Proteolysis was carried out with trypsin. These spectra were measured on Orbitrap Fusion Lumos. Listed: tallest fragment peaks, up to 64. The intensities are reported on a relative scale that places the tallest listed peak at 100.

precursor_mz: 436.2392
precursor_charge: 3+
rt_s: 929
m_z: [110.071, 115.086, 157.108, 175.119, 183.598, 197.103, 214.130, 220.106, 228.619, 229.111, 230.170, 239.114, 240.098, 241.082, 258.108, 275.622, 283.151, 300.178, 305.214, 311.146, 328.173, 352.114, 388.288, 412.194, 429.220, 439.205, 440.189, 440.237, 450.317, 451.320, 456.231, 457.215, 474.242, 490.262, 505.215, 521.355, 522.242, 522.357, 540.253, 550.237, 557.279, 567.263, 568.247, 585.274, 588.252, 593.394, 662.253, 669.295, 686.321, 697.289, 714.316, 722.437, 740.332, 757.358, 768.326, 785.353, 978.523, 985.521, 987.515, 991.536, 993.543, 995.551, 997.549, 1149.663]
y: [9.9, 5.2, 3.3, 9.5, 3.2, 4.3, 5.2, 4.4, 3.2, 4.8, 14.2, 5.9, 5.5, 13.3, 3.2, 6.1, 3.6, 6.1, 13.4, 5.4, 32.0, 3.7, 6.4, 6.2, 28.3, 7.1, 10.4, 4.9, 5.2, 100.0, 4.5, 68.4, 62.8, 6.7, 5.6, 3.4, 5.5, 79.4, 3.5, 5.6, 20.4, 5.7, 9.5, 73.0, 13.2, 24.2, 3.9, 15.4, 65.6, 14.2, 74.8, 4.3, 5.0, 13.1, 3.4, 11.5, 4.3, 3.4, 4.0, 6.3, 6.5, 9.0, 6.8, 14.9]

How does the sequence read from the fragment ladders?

The precursor, m/z 436.2392 with charge state 3+, has neutral mass 1305.696 Da.

y series, read from the C-terminus, starting from water plus a proton (19.018):
y1 451.320: +432.302 = K(+304.21)
y2 522.357: +71.037 = A
y3 593.394: +71.037 = A
y4 722.437: +129.043 = E
Step from the final y ion to the whole peptide (MH+): 584.27 = a gap, left open

b series read N-terminus first; origin at a proton (1.007):
b2 214.130: +213.123 = a gap that may be G + R, or N + V (this step gives no order)
b3 328.173: +114.043 = N
b4 457.215: +129.042 = E
b5 585.274: +128.059 = Q
b6 714.316: +129.042 = E
b7 785.353: +71.037 = A
From the last b ion to the whole peptide (MH+, less water): 503.34 = a gap that may be A + K(+304.21) (this step gives no order)

Putting the steps together: <gap 213.123>NEQEAAK(+304.21). This is not a full sequence.

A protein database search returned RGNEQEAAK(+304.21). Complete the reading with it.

- RG: calculated 213.123, observed 213.123
Its calculated mass is 1305.696 Da, and the precursor gives 1305.696.

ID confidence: secure
Peak assignments: {"y1": 451.320, "y2": 522.357, "y3": 593.394, "y4": 722.437, "b2": 214.130, "b3": 328.173, "b4": 457.215, "b4^2": 229.111, "b5": 585.274, "b6": 714.316, "b7": 785.353, "b2-NH3": 197.103, "b3-NH3": 311.146, "b4-H2O": 439.205, "b4-NH3": 440.189, "b4-H2O^2": 220.106, "b5-H2O": 567.263, "b5-NH3": 568.247, "b6-NH3": 697.289, "b7-NH3": 768.326, "a3": 300.178, "a4": 429.220, "a5": 557.279, "a6": 686.321, "a7": 757.358, "int(EQ-H2O)": 240.098, "int(EQ)": 258.108, "cleaved tag": 305.214}